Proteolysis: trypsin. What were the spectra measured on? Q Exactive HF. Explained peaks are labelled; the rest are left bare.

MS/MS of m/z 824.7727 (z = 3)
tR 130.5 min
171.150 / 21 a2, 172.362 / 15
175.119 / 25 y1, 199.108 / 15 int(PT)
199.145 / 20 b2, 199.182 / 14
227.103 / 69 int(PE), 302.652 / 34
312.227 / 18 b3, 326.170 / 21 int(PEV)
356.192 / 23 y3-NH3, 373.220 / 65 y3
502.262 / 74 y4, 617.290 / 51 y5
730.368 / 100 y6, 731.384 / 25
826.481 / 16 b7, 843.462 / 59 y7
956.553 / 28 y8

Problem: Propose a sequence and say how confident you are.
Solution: {"VVLSQWLYSDPEVLILDEPTR": "very high, 99%"}

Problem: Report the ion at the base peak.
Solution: The ion y6 gives the peak at m/z 730.368; it corresponds to the last 6 residues (LDEPTR), charge 1+.